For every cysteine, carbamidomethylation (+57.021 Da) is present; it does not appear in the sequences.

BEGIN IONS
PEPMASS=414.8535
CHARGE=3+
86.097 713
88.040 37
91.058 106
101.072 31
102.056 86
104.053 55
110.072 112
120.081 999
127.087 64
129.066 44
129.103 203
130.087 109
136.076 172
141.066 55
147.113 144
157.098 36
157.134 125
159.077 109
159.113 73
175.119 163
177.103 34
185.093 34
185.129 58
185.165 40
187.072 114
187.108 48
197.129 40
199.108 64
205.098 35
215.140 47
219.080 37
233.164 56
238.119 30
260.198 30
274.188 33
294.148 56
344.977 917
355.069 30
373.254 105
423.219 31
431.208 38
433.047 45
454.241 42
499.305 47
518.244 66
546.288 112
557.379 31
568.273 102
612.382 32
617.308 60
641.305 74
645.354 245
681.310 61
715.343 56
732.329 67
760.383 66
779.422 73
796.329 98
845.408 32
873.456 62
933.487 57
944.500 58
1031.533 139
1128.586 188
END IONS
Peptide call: FGELDYSHM[Oxidation]K (99%)
Theoretical neutral mass: 1241.5387 Da
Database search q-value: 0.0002
Fragment matches: imm. L/I (86.097); imm. D (88.040); imm. E (102.056); imm. M (104.053); imm. H (110.072); imm. F (120.081); y1-H2O (129.103); y1-NH3 (130.087); imm. Y (136.076); y1 (147.113); a2 (177.103); b2 (205.098); y2 (294.148); y3 (431.208); y4-CH4SO (454.241); y4 (518.244); y5-CH4SO (617.308); y5 (681.310); y6-CH4SO (732.329); y6 (796.329)

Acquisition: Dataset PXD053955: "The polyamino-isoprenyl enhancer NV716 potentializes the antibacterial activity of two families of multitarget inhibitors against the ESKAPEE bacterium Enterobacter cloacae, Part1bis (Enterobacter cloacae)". The material is from Enterobacter cloacae. Recorded for this sample: strain: ATCC 23355; material: cell lysate; extract: streptavidin enrichment of click-labelled proteins. enzyme=trypsin. Mass spectrometer: Q Exactive Plus. Multiply charged fragments may be listed at their singly charged m/z, since the data were charge-deconvoluted.